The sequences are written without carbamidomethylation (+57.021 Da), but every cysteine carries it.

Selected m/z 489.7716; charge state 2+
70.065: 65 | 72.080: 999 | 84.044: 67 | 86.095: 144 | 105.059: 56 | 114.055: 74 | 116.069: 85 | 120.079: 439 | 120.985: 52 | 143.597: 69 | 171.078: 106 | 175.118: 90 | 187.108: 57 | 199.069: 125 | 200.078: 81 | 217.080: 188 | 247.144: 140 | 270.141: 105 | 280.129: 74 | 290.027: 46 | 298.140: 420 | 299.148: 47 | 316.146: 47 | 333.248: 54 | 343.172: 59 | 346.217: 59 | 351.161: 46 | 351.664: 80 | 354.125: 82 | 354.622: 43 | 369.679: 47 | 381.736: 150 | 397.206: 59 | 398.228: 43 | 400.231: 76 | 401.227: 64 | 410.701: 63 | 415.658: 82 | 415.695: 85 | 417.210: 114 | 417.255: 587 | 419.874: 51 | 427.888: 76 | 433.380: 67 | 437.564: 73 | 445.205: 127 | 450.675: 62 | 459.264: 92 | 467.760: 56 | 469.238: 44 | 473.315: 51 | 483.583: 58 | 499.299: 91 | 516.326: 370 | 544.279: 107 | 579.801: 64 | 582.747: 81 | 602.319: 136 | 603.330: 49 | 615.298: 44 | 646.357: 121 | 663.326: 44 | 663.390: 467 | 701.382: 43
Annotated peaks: {"72.080": "imm V", "84.044": "imm E-H2O", "120.079": "imm F", "175.118": "y1", "187.108": "SV internal", "199.069": "b2-H2O", "217.080": "b2", "247.144": "VF internal", "298.140": "b3-H2O", "316.146": "b3", "346.217": "y2", "381.736": "y6++", "400.231": "y3-NH3", "417.255": "y3", "445.205": "b4-H2O", "499.299": "y4-NH3", "516.326": "y4", "544.279": "b5-H2O", "646.357": "y5-NH3", "663.390": "y5"}
Rank 1: ESVFVAK[Carbamyl]R - probable
Mods: carbamylation on K7
Formula: C43H71N13O13
Calculated monoisotopic mass: 977.5294 Da
Share of listed intensity explained: 61%
Backbone bonds with an ion: 6 of 7
Order taken from the database: E1-S2

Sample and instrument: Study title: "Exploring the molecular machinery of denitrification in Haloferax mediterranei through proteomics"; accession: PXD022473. Taxonomy: Haloferax mediterranei ATCC 33500. The sample: strain: R-4 (ATCC 33500); material: membrane fraction (detergent micelles); genotype: wild type; treatment: anaerobic with 50 mM nitrate (denitrifying); time: 6 days anaerobic incubation; medium: 20% salt water with 0.5% yeast extract; extract: Triton X-100 solubilised membrane proteins; method: reversed-phase peptide LC, positive ESI QTOF, Auto MS/MS. Proteins were subjected to digestion with trypsin. Fragmentation technique: CID.